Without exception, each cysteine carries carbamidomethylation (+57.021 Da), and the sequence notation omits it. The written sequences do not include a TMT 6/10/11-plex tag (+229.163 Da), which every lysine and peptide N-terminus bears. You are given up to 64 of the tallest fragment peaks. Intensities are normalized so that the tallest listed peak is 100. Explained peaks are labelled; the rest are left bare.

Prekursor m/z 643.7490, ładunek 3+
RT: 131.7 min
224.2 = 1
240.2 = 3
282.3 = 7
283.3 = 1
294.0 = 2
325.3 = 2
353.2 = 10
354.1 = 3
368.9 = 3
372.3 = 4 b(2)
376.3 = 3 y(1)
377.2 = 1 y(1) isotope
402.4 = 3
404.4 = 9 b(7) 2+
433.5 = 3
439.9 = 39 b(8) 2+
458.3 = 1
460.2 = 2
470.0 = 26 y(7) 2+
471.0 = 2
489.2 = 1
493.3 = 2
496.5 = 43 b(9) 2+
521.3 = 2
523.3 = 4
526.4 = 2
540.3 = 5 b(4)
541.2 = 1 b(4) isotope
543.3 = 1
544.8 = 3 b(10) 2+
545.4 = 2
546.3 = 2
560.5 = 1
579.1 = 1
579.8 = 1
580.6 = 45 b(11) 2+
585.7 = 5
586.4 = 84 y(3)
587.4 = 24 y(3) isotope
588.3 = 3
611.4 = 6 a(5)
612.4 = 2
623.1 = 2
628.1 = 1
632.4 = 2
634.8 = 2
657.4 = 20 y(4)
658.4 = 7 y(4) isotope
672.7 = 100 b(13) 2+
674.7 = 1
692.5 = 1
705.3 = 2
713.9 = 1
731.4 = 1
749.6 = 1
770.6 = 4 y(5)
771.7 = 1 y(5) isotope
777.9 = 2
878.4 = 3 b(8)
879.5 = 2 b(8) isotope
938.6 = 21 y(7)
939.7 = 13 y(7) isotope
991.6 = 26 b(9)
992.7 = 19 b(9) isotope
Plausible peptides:
* AAPAVPAALPALAPIK, probability 99%
Formula: C86[13C]8H159N19[15N]2O21; Theoretical neutral mass: 1928.2228 Da; Error: +1.2 ppm; Protein match: Lupus La protein (PAPYR_6910, A0ABQ8UE43); Position in protein: 10-25; Peptide ends: one end was not made by the enzyme; Order taken from the database: A1-A2, P3-A4, V5-A7, P14-I15

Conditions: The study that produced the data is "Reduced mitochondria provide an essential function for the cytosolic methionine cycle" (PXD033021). Taxonomy: Paratrimastix pyriformis. The protein sample was treated with trypsin for digestion. Spectra from Orbitrap Fusion, fragmentation method CID. Fragment masses are of low resolution, good to about 0.5 m/z.